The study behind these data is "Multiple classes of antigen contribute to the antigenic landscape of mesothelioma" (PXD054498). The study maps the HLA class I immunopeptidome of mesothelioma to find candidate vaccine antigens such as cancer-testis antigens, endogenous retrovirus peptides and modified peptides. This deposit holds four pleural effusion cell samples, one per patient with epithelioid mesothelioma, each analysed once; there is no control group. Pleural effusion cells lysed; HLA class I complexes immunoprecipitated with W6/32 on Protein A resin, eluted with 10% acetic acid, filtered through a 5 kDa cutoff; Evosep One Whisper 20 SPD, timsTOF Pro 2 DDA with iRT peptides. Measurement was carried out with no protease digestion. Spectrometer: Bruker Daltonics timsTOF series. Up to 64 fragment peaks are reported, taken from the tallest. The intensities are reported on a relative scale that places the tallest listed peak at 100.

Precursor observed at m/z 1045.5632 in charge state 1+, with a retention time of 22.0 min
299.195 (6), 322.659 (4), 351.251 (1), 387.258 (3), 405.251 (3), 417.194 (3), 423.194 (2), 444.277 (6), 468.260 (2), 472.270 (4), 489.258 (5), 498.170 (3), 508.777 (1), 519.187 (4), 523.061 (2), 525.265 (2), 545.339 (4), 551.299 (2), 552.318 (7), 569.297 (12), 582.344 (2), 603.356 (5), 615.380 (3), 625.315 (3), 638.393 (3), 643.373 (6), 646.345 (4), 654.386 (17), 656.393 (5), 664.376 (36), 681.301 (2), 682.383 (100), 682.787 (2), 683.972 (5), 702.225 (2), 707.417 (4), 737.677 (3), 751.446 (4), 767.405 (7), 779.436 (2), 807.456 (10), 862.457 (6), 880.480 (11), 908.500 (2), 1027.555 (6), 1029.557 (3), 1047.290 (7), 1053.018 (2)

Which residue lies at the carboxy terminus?
Phenylalanine (F).

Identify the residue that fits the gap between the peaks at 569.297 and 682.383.
Peak-to-peak difference 113.086; matches leucine or isoleucine (L/I), residue mass 113.084.

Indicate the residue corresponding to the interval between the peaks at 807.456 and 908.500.
Gap: 101.044 | Match: threonine (T) | Residue mass: 101.048

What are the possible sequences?
- HTKTTLPTF	secure

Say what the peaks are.
b6+ at 682.383, b6-H2O+ at 664.376, a6+ at 654.386, b5+ at 569.297, b8+ at 880.480, y7+ at 807.456, parent-H2O+ at 1027.555, KTTL internal at 444.277, a7+ at 751.446, b7+ at 779.436, y8+ at 908.500

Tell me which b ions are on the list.
b5, b6, b7 and b8.

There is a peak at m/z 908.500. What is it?
m/z 908.500 represents y8+, namely the last 8 residues (TKTTLPTF), charge 1+.

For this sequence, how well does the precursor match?
From the calculated m/z, 1045.5677, an error of -4.3 ppm follows.